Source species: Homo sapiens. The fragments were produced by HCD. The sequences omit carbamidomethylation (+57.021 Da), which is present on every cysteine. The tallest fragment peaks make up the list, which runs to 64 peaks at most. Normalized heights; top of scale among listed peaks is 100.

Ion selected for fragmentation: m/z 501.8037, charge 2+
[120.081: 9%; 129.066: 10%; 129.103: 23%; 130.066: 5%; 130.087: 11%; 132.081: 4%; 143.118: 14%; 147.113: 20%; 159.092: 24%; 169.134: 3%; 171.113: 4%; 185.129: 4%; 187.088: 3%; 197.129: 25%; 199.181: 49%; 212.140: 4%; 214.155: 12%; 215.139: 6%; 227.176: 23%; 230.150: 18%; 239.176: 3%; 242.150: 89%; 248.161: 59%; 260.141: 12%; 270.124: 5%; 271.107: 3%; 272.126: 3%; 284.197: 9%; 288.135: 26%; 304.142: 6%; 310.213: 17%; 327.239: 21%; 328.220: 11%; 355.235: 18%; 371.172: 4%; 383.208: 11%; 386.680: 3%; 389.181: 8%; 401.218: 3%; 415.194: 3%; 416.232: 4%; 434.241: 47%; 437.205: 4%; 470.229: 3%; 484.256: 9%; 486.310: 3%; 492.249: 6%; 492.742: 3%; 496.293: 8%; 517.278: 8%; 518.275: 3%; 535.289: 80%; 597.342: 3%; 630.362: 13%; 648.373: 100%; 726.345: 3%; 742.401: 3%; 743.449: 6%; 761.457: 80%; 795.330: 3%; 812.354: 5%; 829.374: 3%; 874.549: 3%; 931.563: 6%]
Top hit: AGILITWTK, probability 99%
PTMs: none
Theoretical neutral mass: 1001.5910 Da
Precursor mass error: +1.9 ppm
Protein: Hexokinase-1 (HK1, P19367)
Location: 613-621
Order not shown by the fragments: none
Identified fragments: 147.113 = y1, 248.161 = y2, 434.241 = y3, 535.289 = y4, 648.373 = y5, 761.457 = y6, 874.549 = y7, 931.563 = y8, 129.066 = b2, 242.150 = b3, 355.235 = b4, 129.103 = y1-H2O, 130.087 = y1-NH3, 230.150 = y2-H2O, 416.232 = y3-H2O, 517.278 = y4-H2O, 630.362 = y5-H2O, 743.449 = y6-H2O, 214.155 = a3, 327.239 = a4, 143.118 = GI-CO internal, 171.113 = GI internal, 197.129 = IT-H2O internal, 199.181 = IL-CO internal, 215.139 = IT internal, 227.176 = IL internal, 260.141 = TW-CO internal, 270.124 = TW-H2O internal, 284.197 = GIL internal, 288.135 = TW internal, 371.172 = TWT-H2O internal, 383.208 = ITW-H2O internal, 389.181 = TWT internal, 401.218 = ITW internal, 159.092 = imm W